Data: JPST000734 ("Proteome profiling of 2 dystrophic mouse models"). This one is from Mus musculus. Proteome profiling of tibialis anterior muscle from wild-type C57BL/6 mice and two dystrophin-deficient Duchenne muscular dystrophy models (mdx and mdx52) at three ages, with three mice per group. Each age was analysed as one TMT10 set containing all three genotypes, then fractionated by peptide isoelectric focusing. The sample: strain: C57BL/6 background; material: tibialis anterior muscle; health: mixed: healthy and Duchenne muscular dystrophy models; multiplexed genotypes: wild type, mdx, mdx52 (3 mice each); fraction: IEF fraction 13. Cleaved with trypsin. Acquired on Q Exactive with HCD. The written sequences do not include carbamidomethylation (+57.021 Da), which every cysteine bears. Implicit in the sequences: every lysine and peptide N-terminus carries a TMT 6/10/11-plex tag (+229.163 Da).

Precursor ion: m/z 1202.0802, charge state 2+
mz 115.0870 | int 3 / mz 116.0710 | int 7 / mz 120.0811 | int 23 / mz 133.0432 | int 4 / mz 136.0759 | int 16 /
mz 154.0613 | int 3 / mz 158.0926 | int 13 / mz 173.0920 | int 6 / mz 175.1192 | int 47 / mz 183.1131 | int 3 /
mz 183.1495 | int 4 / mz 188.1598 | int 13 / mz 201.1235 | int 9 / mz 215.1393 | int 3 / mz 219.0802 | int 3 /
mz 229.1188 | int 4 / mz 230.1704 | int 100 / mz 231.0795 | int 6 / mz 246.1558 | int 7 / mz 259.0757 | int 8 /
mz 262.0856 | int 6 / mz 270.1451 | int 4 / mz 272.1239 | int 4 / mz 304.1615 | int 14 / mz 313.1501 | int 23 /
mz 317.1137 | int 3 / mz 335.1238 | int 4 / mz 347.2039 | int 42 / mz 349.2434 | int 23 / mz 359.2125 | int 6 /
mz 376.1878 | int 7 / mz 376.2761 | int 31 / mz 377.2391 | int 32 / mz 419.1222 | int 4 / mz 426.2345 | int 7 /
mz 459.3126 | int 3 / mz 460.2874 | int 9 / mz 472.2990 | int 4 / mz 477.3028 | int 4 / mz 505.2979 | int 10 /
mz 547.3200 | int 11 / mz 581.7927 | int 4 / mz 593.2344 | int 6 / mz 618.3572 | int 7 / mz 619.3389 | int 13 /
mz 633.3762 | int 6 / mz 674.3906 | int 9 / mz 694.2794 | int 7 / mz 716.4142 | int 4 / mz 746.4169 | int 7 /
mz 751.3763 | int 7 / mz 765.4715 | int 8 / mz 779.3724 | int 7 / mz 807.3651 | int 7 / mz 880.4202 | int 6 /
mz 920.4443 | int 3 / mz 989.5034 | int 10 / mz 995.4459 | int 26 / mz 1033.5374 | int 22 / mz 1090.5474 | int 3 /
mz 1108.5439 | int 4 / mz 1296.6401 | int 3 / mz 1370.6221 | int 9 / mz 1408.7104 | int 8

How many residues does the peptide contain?
The peptide has 17 residues.

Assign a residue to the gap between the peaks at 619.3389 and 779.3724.
Observed 160.0335, residue mass 160.0306, matched to cysteine (C) with carbamidomethylation.

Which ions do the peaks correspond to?
175.1192 -> y1 +R | 304.1615 -> y2 +E | 593.2344 -> y4 +CE | 694.2794 -> y5 +T | 807.3651 -> y6 +L | 920.4443 -> y7 +I | 1033.5374 -> y8 +L | 1408.7104 -> y11 +LFD | 377.2391 -> b1 +F | 505.2979 -> b2 +Q | 619.3389 -> b3 +N | 779.3724 -> b4 +C | 880.4202 -> b5 +T | 995.4459 -> b6 +D | 1108.5439 -> b7 +L | 1370.6221 -> b9 +FD | 158.0926 -> y1-NH3 | 349.2434 -> a1 | 477.3028 -> a2 | 751.3763 -> a4 | 376.1878 -> int. DLF | 419.1222 -> int. CEE | 120.0811 -> immonium F | 133.0432 -> immonium C(cam) | 230.1704 -> whole tag

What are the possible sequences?
FQNCTDLFDLILTCEER
Probability correct: 99%
Close rivals: none